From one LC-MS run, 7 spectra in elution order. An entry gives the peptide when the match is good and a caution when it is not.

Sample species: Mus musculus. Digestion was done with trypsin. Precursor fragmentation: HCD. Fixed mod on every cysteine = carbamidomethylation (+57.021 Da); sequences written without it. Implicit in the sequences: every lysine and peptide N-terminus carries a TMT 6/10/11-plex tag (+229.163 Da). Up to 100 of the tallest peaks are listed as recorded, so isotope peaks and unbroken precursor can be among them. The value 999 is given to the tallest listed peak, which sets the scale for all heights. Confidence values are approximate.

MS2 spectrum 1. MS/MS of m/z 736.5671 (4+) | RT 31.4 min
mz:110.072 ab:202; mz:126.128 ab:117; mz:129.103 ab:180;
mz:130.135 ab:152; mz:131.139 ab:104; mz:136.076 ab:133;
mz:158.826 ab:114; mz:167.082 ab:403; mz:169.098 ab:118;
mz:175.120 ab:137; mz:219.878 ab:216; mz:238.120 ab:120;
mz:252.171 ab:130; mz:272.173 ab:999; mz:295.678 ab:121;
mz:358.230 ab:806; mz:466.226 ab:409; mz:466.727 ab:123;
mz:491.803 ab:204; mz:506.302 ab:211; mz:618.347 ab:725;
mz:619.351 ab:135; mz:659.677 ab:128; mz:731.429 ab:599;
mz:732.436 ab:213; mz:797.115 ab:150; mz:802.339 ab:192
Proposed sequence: QPYLLS[+79.9663]PAESCPM[+15.9949]DHHRCS[+79.9663]PR
Conf.: 60%
Close rivals: QPYLLSPAES[+79.9663]CPM[+15.9949]DHHRCS[+79.9663]PR (30%); another sequence or form (10%)
Same sequence; the site is what is uncertain.
Matched peaks for the first candidate:
| m/z | ion |
|---|---|
| 110.072 | H immonium |
| 126.128 | reporter ion |
| 130.135 | reporter ion |
| 131.139 | reporter ion |
| 136.076 | Y immonium |
| 169.098 | int. PA |
| 175.120 | y1 |
| 272.173 | y2 |
| 358.230 | b1 |
| 466.226 | y7-H3PO4^2 |
| 466.727 | y7-H3PO4^2 iso1 |
| 618.347 | b3 |
| 619.351 | b3 iso1 |
| 731.429 | b4 |
| 732.436 | b4 iso1 |

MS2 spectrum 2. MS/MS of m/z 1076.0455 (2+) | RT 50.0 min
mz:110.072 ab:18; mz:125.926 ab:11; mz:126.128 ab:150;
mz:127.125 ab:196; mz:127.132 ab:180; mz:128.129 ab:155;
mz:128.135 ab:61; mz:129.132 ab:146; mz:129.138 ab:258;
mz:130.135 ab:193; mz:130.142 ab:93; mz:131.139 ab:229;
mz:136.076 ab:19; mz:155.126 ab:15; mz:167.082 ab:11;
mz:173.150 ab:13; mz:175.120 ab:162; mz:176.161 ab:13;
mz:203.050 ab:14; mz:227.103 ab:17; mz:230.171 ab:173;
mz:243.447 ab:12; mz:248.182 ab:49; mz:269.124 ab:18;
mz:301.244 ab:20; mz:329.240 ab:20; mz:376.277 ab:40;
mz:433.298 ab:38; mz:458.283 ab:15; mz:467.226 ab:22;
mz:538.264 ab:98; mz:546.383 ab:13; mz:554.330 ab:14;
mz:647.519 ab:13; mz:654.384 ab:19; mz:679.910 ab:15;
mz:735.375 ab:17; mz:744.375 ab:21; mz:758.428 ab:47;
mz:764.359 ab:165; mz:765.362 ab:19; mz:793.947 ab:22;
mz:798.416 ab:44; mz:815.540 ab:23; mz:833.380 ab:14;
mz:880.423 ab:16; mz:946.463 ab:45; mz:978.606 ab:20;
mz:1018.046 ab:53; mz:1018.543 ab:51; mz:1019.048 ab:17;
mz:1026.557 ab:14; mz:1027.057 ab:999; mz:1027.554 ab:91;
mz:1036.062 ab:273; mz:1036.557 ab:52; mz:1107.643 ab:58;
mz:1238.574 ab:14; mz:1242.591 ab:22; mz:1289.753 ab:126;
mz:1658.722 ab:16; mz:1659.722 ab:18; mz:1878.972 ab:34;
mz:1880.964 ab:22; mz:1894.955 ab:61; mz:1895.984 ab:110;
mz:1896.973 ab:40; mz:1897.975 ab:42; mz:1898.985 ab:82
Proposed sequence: VEKYEIS[+79.9663]PEAYER
Conf.: 99%
PTMs: phosphorylation on S7
Explained intensity: 75%
Matched peaks:
| m/z | ion |
|---|---|
| 126.128 | reporter ion |
| 127.125 | reporter ion |
| 127.132 | reporter ion |
| 128.129 | reporter ion |
| 128.135 | reporter ion |
| 129.132 | reporter ion |
| 129.138 | reporter ion |
| 130.135 | reporter ion |
| 130.142 | reporter ion |
| 131.139 | reporter ion |
| 136.076 | Y immonium |
| 175.120 | y1 |
| 227.103 | int. PE |
| 230.171 | tag ion |
| 301.244 | a1 |
| 329.240 | b1 |
| 458.283 | b2 |
| 467.226 | y3 |
| 538.264 | y4 |
| 758.428 | b9-H3PO4^2 |
| 764.359 | y6 |
| 765.362 | y6 iso1 |
| 793.947 | b10-H3PO4^2 |
| 798.416 | b9-H2O^2 |
| 815.540 | b3 |
| 833.380 | y7-H3PO4 |
| 946.463 | y8-H3PO4 |
| 978.606 | b4 |
| 1027.057 | precursor-H3PO4^2 |
| 1027.554 | precursor-H3PO4^2 iso1 |
| 1107.643 | b5 |
| 1238.574 | y10-H3PO4 |
| 1289.753 | b7-H3PO4 |

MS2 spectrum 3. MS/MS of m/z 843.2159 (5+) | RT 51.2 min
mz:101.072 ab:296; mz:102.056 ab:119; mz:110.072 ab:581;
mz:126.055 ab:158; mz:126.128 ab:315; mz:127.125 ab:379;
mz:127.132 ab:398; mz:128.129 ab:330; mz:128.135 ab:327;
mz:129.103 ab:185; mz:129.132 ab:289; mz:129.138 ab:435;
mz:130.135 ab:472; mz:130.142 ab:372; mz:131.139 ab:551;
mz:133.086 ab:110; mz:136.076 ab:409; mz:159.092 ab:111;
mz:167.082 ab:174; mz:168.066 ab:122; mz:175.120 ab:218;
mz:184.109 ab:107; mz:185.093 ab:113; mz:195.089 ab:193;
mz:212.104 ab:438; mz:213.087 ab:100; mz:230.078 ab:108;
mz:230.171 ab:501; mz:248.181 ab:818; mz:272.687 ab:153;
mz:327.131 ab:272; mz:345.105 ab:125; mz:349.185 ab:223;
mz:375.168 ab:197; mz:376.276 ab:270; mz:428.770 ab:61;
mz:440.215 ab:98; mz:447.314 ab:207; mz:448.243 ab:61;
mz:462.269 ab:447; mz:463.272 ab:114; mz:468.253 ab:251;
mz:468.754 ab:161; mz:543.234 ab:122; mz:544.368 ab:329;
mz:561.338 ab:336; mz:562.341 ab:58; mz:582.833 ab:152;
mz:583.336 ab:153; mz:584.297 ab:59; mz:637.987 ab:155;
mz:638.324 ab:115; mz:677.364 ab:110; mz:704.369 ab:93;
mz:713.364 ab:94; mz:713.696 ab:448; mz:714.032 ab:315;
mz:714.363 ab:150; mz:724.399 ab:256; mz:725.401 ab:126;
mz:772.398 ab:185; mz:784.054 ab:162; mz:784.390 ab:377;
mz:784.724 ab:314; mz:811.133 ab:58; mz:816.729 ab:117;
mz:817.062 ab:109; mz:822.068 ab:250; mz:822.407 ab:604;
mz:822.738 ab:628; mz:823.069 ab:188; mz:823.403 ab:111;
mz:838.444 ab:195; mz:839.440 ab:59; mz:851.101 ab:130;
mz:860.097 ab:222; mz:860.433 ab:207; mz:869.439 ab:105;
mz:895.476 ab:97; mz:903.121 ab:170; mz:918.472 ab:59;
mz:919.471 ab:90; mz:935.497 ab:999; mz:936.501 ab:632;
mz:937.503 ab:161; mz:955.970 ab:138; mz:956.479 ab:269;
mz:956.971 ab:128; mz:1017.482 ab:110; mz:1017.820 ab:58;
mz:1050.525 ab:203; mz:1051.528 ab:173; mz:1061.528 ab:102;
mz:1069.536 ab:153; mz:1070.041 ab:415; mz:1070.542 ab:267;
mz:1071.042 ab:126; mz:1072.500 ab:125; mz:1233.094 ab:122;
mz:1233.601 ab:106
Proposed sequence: HGGYQPSDEHKTDLNPDNLQGGDDLDPNYVLSSR
Conf.: 99%
PTMs: only the fixed ones
Explained intensity: 64%
Matched peaks:
| m/z | ion |
|---|---|
| 101.072 | Q immonium |
| 102.056 | E immonium |
| 110.072 | H immonium |
| 126.128 | reporter ion |
| 127.125 | reporter ion |
| 127.132 | reporter ion |
| 128.129 | reporter ion |
| 128.135 | reporter ion |
| 129.132 | reporter ion |
| 129.138 | reporter ion |
| 130.135 | reporter ion |
| 130.142 | reporter ion |
| 131.139 | reporter ion |
| 136.076 | Y immonium |
| 175.120 | y1 |
| 230.078 | int. GGD |
| 230.171 | tag ion |
| 327.131 | int. NPD |
| 345.105 | int. GGDD |
| 349.185 | y3 |
| 375.168 | int. PNY |
| 440.215 | int. DLNP |
| 462.269 | y4 |
| 463.272 | y4 iso1 |
| 468.253 | y8^2 |
| 468.754 | y8^2 iso1 |
| 561.338 | y5 |
| 562.341 | y5 iso1 |
| 713.364 | b15^3 |
| 724.399 | y6 |
| 725.401 | y6 iso1 |
| 772.398 | b5 |
| 784.054 | b17^3 |
| 784.390 | b17^3 iso1 |
| 784.724 | b17^3 iso2 |
| 822.068 | b18^3 |
| 822.407 | b18^3 iso1 |
| 822.738 | b18^3 iso2 |
| 823.069 | b18^3 iso3 |
| 838.444 | y7 |
| 839.440 | y7 iso1 |
| 869.439 | b6 |
| 918.472 | y8-NH3 |
| 935.497 | y8 |
| 936.501 | y8 iso1 |
| 937.503 | y8 iso2 |
| 955.970 | b13^2 |
| 956.479 | b7 |
| 1050.525 | y9 |
| 1051.528 | y9 iso1 |
| 1069.536 | b15^2 |

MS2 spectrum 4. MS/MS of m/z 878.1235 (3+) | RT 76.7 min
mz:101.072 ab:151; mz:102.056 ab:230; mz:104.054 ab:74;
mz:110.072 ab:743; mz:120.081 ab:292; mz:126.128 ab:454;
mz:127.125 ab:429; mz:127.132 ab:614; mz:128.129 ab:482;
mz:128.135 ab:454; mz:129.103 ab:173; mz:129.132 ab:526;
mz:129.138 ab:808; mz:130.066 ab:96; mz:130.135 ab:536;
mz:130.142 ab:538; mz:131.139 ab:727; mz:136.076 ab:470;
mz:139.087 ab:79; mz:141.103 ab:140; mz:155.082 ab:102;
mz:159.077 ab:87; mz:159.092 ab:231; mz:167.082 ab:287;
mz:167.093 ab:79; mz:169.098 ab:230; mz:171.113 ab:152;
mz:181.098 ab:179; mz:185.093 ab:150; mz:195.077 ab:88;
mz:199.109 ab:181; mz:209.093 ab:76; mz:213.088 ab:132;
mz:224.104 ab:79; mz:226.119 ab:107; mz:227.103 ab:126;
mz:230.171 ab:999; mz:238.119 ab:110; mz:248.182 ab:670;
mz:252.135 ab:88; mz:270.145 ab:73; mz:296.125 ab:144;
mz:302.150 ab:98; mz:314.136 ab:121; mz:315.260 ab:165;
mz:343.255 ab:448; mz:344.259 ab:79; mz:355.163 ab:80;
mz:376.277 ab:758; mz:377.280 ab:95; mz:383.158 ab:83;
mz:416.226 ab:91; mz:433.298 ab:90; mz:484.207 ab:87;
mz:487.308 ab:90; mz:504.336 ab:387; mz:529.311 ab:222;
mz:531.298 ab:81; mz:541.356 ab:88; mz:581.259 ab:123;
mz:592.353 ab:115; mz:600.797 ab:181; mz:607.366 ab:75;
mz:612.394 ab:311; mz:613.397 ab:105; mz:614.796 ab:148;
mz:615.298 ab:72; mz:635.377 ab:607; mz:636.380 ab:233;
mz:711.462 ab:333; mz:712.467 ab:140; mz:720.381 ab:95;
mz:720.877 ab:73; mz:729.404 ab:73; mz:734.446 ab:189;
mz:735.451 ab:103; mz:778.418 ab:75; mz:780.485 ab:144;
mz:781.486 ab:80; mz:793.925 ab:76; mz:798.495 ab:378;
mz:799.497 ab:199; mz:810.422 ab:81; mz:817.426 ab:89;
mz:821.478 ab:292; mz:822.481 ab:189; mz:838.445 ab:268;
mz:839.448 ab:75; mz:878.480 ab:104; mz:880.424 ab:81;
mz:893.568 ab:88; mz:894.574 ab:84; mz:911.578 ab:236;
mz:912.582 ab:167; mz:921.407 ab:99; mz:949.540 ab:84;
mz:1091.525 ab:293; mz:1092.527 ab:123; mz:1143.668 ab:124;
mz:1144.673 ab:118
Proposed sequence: LPTAVSLYS[+79.9663]PTDEQSVMQK
Conf.: 95%
PTMs: phosphorylation on S9
Explained intensity: 65%
Matched peaks:
| m/z | ion |
|---|---|
| 101.072 | Q immonium |
| 102.056 | E immonium |
| 104.054 | M immonium |
| 126.128 | reporter ion |
| 127.125 | reporter ion |
| 127.132 | reporter ion |
| 128.129 | reporter ion |
| 128.135 | reporter ion |
| 129.132 | reporter ion |
| 129.138 | reporter ion |
| 130.135 | reporter ion |
| 130.142 | reporter ion |
| 131.139 | reporter ion |
| 136.076 | Y immonium |
| 230.171 | tag ion |
| 252.135 | int. PTA-H2O |
| 270.145 | int. PTA |
| 296.125 | int. PTD-H2O |
| 314.136 | int. PTD |
| 315.260 | a1 |
| 343.255 | b1 |
| 344.259 | b1 iso1 |
| 376.277 | y1 |
| 377.280 | y1 iso1 |
| 487.308 | y2-NH3 |
| 504.336 | y2 |
| 541.356 | b3 |
| 612.394 | b4 |
| 613.397 | b4 iso1 |
| 635.377 | y3 |
| 636.380 | y3 iso1 |
| 711.462 | b5 |
| 712.467 | b5 iso1 |
| 734.446 | y4 |
| 735.451 | y4 iso1 |
| 780.485 | b6-H2O |
| 781.486 | b6-H2O iso1 |
| 798.495 | b6 |
| 799.497 | b6 iso1 |
| 821.478 | y5 |
| 822.481 | y5 iso1 |
| 893.568 | b7-H2O |
| 894.574 | b7-H2O iso1 |
| 911.578 | b7 |
| 912.582 | b7 iso1 |
| 949.540 | y6 |
| 1143.668 | b9-H3PO4 |
| 1144.673 | b9-H3PO4 iso1 |

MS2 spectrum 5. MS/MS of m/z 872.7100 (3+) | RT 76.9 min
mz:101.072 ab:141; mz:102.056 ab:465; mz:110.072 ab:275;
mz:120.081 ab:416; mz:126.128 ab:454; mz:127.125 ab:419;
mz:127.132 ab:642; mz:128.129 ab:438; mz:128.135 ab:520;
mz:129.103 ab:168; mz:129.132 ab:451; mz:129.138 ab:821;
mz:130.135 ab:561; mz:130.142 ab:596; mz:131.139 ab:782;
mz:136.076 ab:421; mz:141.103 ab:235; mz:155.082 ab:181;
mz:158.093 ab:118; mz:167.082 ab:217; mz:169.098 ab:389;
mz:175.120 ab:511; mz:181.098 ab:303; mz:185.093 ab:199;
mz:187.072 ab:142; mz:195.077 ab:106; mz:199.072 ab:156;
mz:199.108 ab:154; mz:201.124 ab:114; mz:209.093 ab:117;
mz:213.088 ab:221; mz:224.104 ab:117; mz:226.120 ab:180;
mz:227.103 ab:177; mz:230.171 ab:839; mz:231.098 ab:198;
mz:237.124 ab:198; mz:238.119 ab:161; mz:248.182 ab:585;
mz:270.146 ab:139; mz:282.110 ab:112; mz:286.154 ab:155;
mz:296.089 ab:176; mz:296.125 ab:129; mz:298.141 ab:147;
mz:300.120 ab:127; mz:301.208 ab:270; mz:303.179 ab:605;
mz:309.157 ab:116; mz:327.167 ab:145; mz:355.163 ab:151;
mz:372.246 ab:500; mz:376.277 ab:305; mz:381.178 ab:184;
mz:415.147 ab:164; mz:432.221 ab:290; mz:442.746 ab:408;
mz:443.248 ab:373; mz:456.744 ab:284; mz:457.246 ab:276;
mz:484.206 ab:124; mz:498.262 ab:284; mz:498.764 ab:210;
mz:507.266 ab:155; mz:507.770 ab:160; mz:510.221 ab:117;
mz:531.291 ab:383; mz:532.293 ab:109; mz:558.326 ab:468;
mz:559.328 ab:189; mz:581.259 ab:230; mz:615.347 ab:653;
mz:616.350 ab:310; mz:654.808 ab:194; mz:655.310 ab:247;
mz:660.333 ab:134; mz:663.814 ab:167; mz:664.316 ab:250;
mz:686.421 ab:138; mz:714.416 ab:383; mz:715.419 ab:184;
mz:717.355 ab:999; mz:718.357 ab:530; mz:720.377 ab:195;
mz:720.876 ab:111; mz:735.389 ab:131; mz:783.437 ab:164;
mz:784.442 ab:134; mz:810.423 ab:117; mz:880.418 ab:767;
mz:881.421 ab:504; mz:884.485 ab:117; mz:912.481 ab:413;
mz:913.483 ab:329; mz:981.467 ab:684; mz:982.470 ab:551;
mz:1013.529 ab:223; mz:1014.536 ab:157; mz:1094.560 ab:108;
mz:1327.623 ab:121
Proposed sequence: AAWGVS[+79.9663]ETES[+79.9663]DLTYGEVEQR
Conf.: 95%
PTMs: phosphorylation on S6 and phosphorylation on S10
Explained intensity: 62%
Matched peaks:
| m/z | ion |
|---|---|
| 101.072 | Q immonium |
| 102.056 | E immonium |
| 126.128 | reporter ion |
| 127.125 | reporter ion |
| 127.132 | reporter ion |
| 128.129 | reporter ion |
| 128.135 | reporter ion |
| 129.132 | reporter ion |
| 129.138 | reporter ion |
| 130.135 | reporter ion |
| 130.142 | reporter ion |
| 131.139 | reporter ion |
| 136.076 | Y immonium |
| 158.093 | y1-NH3 |
| 175.120 | y1 |
| 230.171 | tag ion |
| 286.154 | y2-NH3 |
| 301.208 | b1 |
| 303.179 | y2 |
| 372.246 | b2 |
| 432.221 | y3 |
| 531.291 | y4 |
| 532.293 | y4 iso1 |
| 558.326 | b3 |
| 559.328 | b3 iso1 |
| 615.347 | b4 |
| 616.350 | b4 iso1 |
| 660.333 | y5 |
| 686.421 | a5 |
| 714.416 | b5 |
| 715.419 | b5 iso1 |
| 717.355 | y6 |
| 718.357 | y6 iso1 |
| 783.437 | b6-H3PO4 |
| 784.442 | b6-H3PO4 iso1 |
| 880.418 | y7 |
| 881.421 | y7 iso1 |
| 912.481 | b7-H3PO4 |
| 913.483 | b7-H3PO4 iso1 |
| 981.467 | y8 |
| 982.470 | y8 iso1 |
| 1013.529 | b8-H3PO4 |
| 1014.536 | b8-H3PO4 iso1 |
| 1094.560 | y9 |

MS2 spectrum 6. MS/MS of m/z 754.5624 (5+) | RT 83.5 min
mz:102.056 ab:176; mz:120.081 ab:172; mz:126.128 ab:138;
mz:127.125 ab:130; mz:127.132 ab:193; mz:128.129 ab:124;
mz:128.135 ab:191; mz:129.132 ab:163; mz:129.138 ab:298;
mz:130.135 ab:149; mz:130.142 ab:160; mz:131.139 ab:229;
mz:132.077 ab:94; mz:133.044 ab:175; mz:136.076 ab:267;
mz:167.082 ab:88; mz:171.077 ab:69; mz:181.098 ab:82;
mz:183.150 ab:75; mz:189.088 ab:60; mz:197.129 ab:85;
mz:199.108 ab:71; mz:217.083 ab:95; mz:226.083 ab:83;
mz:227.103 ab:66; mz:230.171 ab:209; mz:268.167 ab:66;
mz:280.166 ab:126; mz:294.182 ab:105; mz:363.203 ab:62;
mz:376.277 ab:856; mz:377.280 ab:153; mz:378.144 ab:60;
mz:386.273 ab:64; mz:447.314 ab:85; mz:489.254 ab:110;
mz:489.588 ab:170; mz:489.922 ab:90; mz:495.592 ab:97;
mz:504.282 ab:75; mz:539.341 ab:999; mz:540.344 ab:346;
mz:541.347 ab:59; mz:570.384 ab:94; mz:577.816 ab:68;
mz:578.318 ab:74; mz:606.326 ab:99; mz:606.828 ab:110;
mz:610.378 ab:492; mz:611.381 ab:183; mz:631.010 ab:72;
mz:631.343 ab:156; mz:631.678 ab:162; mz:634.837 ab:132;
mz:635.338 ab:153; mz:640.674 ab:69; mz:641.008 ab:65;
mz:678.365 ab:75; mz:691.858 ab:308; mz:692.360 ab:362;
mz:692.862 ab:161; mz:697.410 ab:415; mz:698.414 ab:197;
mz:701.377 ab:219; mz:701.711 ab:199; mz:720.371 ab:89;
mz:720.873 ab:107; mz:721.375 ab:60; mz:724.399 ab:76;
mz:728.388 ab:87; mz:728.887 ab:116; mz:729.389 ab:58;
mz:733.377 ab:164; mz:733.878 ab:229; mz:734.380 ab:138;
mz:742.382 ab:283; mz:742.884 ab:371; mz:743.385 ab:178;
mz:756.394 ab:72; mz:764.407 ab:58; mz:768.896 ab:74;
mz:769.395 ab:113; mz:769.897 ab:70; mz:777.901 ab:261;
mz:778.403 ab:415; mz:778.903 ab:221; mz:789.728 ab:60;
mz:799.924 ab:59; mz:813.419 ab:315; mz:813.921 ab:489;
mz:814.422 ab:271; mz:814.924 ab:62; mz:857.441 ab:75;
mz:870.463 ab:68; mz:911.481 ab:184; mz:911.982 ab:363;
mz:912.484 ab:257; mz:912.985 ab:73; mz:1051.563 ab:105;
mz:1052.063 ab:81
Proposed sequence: RPEFFTFGGNTAALT[+79.9663]PLS[+79.9663]PSTSENCSAYK
Conf.: 70%
Close rivals: RPEFFTFGGNTAALT[+79.9663]PLSPS[+79.9663]TSENCSAYK (10%); RPEFFTFGGNTAALT[+79.9663]PLSPST[+79.9663]SENCSAYK (5%); RPEFFTFGGNTAALT[+79.9663]PLSPSTS[+79.9663]ENCSAYK (5%)
Same sequence; the site is what is uncertain.
Matched peaks for the first candidate:
| m/z | ion |
|---|---|
| 102.056 | E immonium |
| 120.081 | F immonium |
| 126.128 | reporter ion |
| 127.125 | reporter ion |
| 127.132 | reporter ion |
| 128.129 | reporter ion |
| 128.135 | reporter ion |
| 129.132 | reporter ion |
| 129.138 | reporter ion |
| 130.135 | reporter ion |
| 130.142 | reporter ion |
| 131.139 | reporter ion |
| 133.044 | C(cam) immonium |
| 136.076 | Y immonium |
| 171.077 | int. ST-H2O |
| 189.088 | int. ST |
| 199.108 | int. PE-CO |
| 217.083 | int. SE |
| 227.103 | int. PE |
| 230.171 | tag ion |
| 376.277 | y1 |
| 377.280 | y1 iso1 |
| 378.144 | int. PLS[+79.9663] |
| 386.273 | b1 |
| 504.282 | b6^2 |
| 539.341 | y2 |
| 540.344 | y2 iso1 |
| 541.347 | y2 iso2 |
| 577.816 | b7^2 |
| 578.318 | b7^2 iso1 |
| 606.326 | b8^2 |
| 606.828 | b8^2 iso1 |
| 610.378 | y3 |
| 611.381 | y3 iso1 |
| 634.837 | b9^2 |
| 635.338 | b9^2 iso1 |
| 691.858 | b10^2 |
| 692.360 | b10^2 iso1 |
| 692.862 | b10^2 iso2 |
| 697.410 | y4 |
| 698.414 | y4 iso1 |
| 733.377 | b11-H2O^2 |
| 733.878 | b11-H2O^2 iso1 |
| 734.380 | b11-H2O^2 iso2 |
| 742.382 | b11^2 |
| 742.884 | b11^2 iso1 |
| 743.385 | b11^2 iso2 |
| 768.896 | b12-H2O^2 |
| 769.395 | b12-NH3^2 |
| 769.897 | b12-NH3^2 iso1 |
| 777.901 | b12^2 |
| 778.403 | b12^2 iso1 |
| 778.903 | b12^2 iso2 |
| 813.419 | b13^2 |
| 813.921 | b13^2 iso1 |
| 814.422 | b13^2 iso2 |
| 814.924 | b13^2 iso3 |
| 857.441 | y5 |
| 911.481 | b15-H3PO4^2 |
| 911.982 | b15-H3PO4^2 iso1 |
| 912.484 | b15-H3PO4^2 iso2 |
| 912.985 | b15-H3PO4^2 iso3 |

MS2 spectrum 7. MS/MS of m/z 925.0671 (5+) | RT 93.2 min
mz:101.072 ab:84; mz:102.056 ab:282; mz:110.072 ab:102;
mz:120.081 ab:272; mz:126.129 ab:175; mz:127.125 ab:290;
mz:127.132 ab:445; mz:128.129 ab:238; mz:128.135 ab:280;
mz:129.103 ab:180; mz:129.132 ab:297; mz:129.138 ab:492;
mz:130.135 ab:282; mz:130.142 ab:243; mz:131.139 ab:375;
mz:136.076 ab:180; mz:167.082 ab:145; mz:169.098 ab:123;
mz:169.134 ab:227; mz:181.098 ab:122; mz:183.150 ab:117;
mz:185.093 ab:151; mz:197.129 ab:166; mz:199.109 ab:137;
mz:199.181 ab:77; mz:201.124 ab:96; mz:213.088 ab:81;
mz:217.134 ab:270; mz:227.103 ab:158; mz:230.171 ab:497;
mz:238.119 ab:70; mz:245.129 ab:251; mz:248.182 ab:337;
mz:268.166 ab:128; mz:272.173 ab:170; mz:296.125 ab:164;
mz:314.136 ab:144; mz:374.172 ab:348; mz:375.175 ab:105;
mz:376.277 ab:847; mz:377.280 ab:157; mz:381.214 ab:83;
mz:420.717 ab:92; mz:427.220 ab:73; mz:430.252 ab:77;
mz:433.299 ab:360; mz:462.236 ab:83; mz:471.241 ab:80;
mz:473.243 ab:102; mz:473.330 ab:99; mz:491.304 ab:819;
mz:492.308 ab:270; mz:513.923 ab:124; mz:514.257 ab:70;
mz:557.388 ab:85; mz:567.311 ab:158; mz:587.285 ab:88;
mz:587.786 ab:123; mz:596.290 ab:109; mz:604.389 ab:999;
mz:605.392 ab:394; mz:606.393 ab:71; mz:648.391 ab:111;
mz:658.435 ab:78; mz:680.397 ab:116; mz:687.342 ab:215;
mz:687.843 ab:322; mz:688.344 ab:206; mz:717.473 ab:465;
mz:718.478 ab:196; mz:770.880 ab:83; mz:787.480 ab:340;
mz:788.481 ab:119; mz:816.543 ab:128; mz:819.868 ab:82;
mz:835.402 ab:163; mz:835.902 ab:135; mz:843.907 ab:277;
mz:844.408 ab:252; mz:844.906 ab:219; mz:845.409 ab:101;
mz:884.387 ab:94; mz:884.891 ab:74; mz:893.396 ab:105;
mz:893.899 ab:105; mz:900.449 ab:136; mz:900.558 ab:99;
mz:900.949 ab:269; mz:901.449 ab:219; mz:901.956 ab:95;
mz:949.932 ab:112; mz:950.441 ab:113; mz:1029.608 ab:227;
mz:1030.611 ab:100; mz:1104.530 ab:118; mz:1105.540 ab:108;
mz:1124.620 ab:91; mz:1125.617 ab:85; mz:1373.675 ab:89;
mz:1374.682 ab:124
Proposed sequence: AEHICTYSLS[+79.9663]PSELPVASVEKDS[+79.9663]PESPFEVIIDK
Conf.: 40%
Close rivals: AEHICTYSLS[+79.9663]PSELPVASVEKDSPES[+79.9663]PFEVIIDK (30%); AEHICTYSLS[+79.9663]PSELPVAS[+79.9663]VEKDSPESPFEVIIDK (10%); another sequence or form (20%)
Same sequence; the site is what is uncertain.
Matched peaks for the first candidate:
| m/z | ion |
|---|---|
| 102.056 | E immonium |
| 110.072 | H immonium |
| 120.081 | F immonium |
| 126.129 | reporter ion |
| 127.125 | reporter ion |
| 127.132 | reporter ion |
| 128.129 | reporter ion |
| 128.135 | reporter ion |
| 129.132 | reporter ion |
| 129.138 | reporter ion |
| 130.135 | reporter ion |
| 130.142 | reporter ion |
| 131.139 | reporter ion |
| 136.076 | Y immonium |
| 167.082 | int. PS-H2O |
| 169.134 | int. PV-CO |
| 185.093 | int. PS |
| 197.129 | int. PV |
| 199.109 | int. PE-CO |
| 201.124 | int. SL |
| 217.134 | int. PF-CO |
| 227.103 | int. PE |
| 230.171 | tag ion |
| 245.129 | int. PF |
| 268.166 | int. PVA |
| 296.125 | int. PSE-H2O |
| 314.136 | int. PSE |
| 374.172 | int. PFE |
| 375.175 | int. PFE iso1 |
| 376.277 | y1 |
| 377.280 | y1 iso1 |
| 420.717 | b5^2 |
| 427.220 | int. PSEL |
| 430.252 | b2 |
| 462.236 | b6-H2O^2 |
| 471.241 | b6^2 |
| 473.243 | int. PFEV |
| 491.304 | y2 |
| 492.308 | y2 iso1 |
| 567.311 | b3 |
| 587.285 | b8-H2O^2 |
| 587.786 | b8-H2O^2 iso1 |
| 596.290 | b8^2 |
| 604.389 | y3 |
| 605.392 | y3 iso1 |
| 606.393 | y3 iso2 |
| 680.397 | b4 |
| 687.342 | b10-H3PO4^2 |
| 687.843 | b10-H3PO4^2 iso1 |
| 688.344 | b10-H3PO4^2 iso2 |
| 717.473 | y4 |
| 718.478 | y4 iso1 |
| 816.543 | y5 |
| 843.907 | b13-H3PO4^2 |
| 844.408 | b13-H3PO4^2 iso1 |
| 844.906 | b13-H3PO4^2 iso2 |
| 845.409 | b13-H3PO4^2 iso3 |
| 900.449 | b14-H3PO4^2 |
| 900.949 | b14-H3PO4^2 iso1 |
| 901.449 | b14-H3PO4^2 iso2 |
| 901.956 | b14-H3PO4^2 iso3 |
| 1104.530 | b7 |
| 1105.540 | b7 iso1 |
| 1373.675 | b10-H3PO4 |
| 1374.682 | b10-H3PO4 iso1 |